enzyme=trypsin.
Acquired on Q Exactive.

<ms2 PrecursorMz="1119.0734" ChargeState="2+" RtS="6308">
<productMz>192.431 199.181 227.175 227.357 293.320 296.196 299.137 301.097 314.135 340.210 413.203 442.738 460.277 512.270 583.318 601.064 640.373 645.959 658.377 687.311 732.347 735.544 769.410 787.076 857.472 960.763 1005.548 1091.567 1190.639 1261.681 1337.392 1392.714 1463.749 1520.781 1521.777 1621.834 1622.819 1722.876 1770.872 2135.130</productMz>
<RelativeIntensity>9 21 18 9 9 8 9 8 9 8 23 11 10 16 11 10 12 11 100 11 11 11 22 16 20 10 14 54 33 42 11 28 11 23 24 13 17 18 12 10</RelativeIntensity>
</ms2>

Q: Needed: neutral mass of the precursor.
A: 2236.132 Da. Working: subtract the proton mass 1.00728 from the m/z, then multiply by 2.

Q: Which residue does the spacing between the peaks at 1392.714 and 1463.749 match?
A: Here the gap is 71.035, a match for alanine (A) with its residue mass of 71.037.

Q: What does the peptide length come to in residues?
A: 22 residues in total.

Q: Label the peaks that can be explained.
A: 199.181 (a2), 227.175 (b2), 314.135 (int(PTD)), 413.203 (int(PTDV)), 460.277 (y4), 512.270 (int(PTDVV)), 640.373 (y6-H2O), 658.377 (y6), 769.410 (y7-NH3), 857.472 (y8), 1091.567 (y10), 1190.639 (y11), 1261.681 (y12), 1392.714 (y13), 1463.749 (y14), 1520.781 (y15), 1521.777 (y15 M+1), 1621.834 (y16), 1722.876 (y17)

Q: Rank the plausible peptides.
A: {"ILAGC(cam)TTGAMAVSFAQPTDVVK": 0.99}

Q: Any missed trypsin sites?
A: The peptide contains none.

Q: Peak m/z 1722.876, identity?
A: m/z 1722.876 = y17; the last 17 residues (TTGAMAVSFAQPTDVVK), charge 1+.

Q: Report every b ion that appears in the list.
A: b2.